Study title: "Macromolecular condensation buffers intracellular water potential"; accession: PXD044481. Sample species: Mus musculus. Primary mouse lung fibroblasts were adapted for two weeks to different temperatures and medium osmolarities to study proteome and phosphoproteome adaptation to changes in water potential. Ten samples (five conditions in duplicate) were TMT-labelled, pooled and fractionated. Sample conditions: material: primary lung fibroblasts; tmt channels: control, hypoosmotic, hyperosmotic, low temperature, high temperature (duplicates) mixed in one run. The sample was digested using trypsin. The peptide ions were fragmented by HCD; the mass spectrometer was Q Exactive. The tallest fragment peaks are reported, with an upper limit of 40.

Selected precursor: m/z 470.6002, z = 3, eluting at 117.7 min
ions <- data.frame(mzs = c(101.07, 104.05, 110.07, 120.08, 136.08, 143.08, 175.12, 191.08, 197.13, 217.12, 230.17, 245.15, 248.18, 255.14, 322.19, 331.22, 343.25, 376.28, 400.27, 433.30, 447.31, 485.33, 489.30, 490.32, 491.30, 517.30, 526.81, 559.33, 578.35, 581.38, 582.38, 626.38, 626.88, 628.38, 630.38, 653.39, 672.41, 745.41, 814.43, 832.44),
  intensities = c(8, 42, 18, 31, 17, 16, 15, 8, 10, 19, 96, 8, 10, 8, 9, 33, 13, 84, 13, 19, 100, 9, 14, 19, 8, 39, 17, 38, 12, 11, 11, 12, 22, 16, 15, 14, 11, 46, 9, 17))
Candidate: (+229.16)-TWLDSMAK(+229.16) (prob. 0.99)
Mods: a TMT 6/10/11-plex tag on the N-terminus and a TMT 6/10/11-plex tag on K8
Error: -0.2 ppm
Intensity explained: 55%
Cleavages seen: 7 of 7
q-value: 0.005
From protein: Dedicator of cytokinesis protein 11 (Dock11, A2AF47)
Position in protein: 1620-1627
Measured neutral mass: 1408.779 Da
Residues whose order the peaks leave open: none
Peaks accounted for:
- 104.05: imm(M)
- 230.17: intact tag
- 331.22: b1
- 376.28: y1
- 447.31: y2
- 489.30: a2
- 517.30: b2
- 578.35: y3
- 630.38: b3
- 745.41: b4
- 814.43: b5-H2O
- 832.44: b5